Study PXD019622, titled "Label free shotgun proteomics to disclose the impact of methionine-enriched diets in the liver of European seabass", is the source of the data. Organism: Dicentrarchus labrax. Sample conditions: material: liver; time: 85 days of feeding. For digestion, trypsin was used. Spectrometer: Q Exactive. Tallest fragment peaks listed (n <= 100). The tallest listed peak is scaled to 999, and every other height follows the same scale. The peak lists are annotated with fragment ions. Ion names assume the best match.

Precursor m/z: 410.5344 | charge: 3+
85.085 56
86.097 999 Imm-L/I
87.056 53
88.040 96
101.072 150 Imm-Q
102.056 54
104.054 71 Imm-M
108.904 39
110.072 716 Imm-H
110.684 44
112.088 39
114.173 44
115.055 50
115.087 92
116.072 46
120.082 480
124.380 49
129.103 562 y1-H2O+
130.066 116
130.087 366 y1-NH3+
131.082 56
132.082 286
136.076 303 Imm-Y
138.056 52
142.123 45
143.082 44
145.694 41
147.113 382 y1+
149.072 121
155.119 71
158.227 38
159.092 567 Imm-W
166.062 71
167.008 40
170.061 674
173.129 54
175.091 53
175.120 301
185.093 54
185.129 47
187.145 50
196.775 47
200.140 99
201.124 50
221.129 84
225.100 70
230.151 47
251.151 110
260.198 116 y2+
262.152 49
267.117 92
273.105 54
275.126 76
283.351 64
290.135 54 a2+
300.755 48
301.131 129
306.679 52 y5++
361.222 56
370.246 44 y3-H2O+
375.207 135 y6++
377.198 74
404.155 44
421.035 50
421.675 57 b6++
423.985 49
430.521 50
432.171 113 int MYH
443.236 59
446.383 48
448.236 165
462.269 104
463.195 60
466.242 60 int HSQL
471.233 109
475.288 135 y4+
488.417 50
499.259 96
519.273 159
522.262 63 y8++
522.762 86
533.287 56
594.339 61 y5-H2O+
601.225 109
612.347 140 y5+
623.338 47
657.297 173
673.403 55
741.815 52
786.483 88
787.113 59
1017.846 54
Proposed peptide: WMYHHSQLK
Confidence in the match: almost certain, 99%
Other possibilities: -
Mods: none
Molecular formula: C57H80N16O13S
Calculated mass: 1228.5811 Da
Share of listed intensity explained: 45%
Backbone bonds with an ion: 7 of 8
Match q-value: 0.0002
Protein: Aldo-keto reductase family 7, member A3 (aflatoxin aldehyde reductase) (akr7a3, A0A8P4GHN6)
Residues: 297-305
Organism: Dicentrarchus labrax
Residues the ladder does not order: M2-Y3
Likely co-fragmented peptide: RGGAEADLTVSR (3+, m/z 411.22): y1+ 175.120, y2+ 262.152, y3+ 361.222, y4+ 462.269, b5+ 471.233, b7+ 657.297